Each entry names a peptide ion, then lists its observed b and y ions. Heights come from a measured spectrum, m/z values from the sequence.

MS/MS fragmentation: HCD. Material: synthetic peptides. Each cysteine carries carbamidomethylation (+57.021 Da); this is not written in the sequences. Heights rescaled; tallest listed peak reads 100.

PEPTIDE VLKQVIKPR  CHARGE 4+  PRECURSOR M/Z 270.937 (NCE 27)
[136.589, 7] "y2 2+",
[175.119, 32] "y1",
[257.179, 2] "y4 2+",
[272.172, 100] "y2",
[306.713, 5] "y5 2+",
[327.890, 19] "y8 3+",
[370.742, 15] "y6 2+",
[400.267, 55] "y3",
[434.790, 59] "y7 2+",
[469.313, 11] "b4",
[513.351, 49] "y4",
[612.419, 59] "y5",
[740.478, 31] "y6"

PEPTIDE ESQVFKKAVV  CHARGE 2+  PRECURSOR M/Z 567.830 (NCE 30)
[118.086, 13] "y1",
[217.082, 19] "b2",
[217.155, 34] "y2",
[345.140, 43] "b3",
[395.763, 9] "y7 2+",
[416.287, 32] "y4",
[444.209, 19] "b4",
[503.308, 52] "y9 2+",
[509.290, 100] "b9 2+",
[544.382, 30] "y5",
[691.450, 78] "y6",
[790.519, 24] "y7",
[847.467, 11] "b7",
[1017.573, 9] "b9"

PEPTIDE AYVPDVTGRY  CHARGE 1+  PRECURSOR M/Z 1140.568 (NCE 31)
[334.176, 5] "b3",
[338.182, 4] "y2",
[395.204, 13] "y3",
[496.251, 9] "y4",
[546.256, 7] "b5",
[595.320, 100] "y5",
[645.324, 6] "b6",
[710.347, 2] "y6",
[746.372, 4] "b7",
[807.400, 14] "y7",
[959.495, 16] "b9"